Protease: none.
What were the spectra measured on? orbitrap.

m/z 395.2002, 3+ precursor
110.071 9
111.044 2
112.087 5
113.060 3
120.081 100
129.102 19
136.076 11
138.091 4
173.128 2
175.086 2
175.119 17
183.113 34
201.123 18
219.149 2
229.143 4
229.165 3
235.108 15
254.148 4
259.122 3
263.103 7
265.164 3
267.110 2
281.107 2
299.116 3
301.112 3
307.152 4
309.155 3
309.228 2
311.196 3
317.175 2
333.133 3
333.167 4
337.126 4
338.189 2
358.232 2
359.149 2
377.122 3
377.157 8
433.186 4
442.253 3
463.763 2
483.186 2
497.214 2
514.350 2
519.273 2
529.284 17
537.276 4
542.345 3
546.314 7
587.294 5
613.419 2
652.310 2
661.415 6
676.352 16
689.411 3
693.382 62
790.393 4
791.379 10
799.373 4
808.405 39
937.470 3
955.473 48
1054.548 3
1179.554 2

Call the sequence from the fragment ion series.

The 3+ precursor at m/z 395.2002 corresponds to a neutral mass of 1182.579 Da.

y ladder, read from the C-terminal end, beginning with water plus a proton (19.018):
y1 175.119: +156.101 = R
y(n) 546.314: +371.195 = a stretch that the mass alone does not identify
y(n) 693.382: +147.068 = F
y(n) 808.405: +115.023 = D
y(n) 955.473: +147.068 = F
y(n) 1054.548: +99.075 = V
The last y ion falls 129.04 short of MH+, which corresponds to E

Combined: EVFDF(371.195 Da)R. These steps give only the mass of each gap.

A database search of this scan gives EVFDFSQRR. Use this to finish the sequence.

371.195 Da is SQR, whose residues add up to 371.192.
Peptide mass: 1182.578 Da (calculated).

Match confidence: confident, 99%
Peaks accounted for:
imm(R-NH3): 112.09
imm(F): 120.08
y1: 175.12
a2: 201.12
internal-FS: 235.11
internal-FD: 263.10
y5-H2O++: 338.19
y3-NH3: 442.25
y4-NH3: 529.28
y4: 546.31
y5-NH3: 676.35
y5: 693.38
y6-H2O: 790.39
y6-NH3: 791.38
y6: 808.41
y7-H2O: 937.47
y7: 955.47
y8: 1054.55